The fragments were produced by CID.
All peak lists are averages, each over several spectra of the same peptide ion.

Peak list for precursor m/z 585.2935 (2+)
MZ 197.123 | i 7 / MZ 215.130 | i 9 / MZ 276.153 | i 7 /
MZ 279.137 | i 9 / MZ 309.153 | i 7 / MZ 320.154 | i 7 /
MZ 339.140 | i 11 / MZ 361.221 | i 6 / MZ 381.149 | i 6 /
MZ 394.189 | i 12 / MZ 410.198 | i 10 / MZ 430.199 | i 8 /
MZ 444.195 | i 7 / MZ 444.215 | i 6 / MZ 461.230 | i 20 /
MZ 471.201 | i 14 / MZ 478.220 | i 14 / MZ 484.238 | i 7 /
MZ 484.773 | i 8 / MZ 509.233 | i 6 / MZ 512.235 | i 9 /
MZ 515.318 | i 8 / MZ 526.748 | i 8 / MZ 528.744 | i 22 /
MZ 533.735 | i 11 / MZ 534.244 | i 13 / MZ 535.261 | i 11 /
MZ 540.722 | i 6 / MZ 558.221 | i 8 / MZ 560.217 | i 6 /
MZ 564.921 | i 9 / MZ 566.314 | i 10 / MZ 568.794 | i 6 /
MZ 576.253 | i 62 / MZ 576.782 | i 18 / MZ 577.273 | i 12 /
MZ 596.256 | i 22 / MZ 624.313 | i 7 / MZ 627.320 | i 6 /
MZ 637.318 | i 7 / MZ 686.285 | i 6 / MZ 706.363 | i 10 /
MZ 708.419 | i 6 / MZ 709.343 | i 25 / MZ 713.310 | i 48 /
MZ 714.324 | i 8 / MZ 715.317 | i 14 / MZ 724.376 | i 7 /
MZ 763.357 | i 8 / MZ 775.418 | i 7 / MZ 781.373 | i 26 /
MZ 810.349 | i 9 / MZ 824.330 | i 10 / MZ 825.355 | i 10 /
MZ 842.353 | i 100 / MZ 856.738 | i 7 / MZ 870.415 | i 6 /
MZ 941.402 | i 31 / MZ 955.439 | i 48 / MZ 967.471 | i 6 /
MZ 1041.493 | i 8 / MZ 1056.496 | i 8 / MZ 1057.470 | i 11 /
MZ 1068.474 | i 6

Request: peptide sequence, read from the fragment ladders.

The uncharged mass of the precursor at m/z 585.2935 (2+) is 1168.572 Da.

y ladder from the C-terminus, baseline water + proton = 19.018:
y2 276.153: +257.135 = perhaps A + W, or E + K, or R + T (order unknown)
y4 461.230: +185.077 = perhaps A + N, or G + Q (order unknown)
y5 576.253: +115.023 = D
y6 713.310: +137.057 = H
y7 842.353: +129.043 = E
y8 955.439: +113.086 = L/I
y9 1056.496: +101.057 = T
From the last y ion to the intact peptide (MH+): 113.08 = L/I

Partial sequence: LTLEHD{185.077}{257.135}. L is written for L/I.

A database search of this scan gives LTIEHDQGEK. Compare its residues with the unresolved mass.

185.077 Da is QG, whose residues add up to 185.080.
257.135 Da is EK, whose residues add up to 257.138.
Whole peptide: calculated 1168.572 Da, measured 1168.572.

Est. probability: 99%
Annotation: 197.12 b2-H2O, 276.15 y2, 381.15 HDQ internal, 410.20 b7-H2O^2, 444.20 y4-NH3, 461.23 y4, 478.22 y8^2, 512.24 b9^2, 528.74 y9^2, 576.25 y5, 576.78 p-NH3^2, 709.34 b6, 713.31 y6, 714.32 y6 isotope, 824.33 y7-H2O, 842.35 y7, 955.44 y8, 1056.50 y9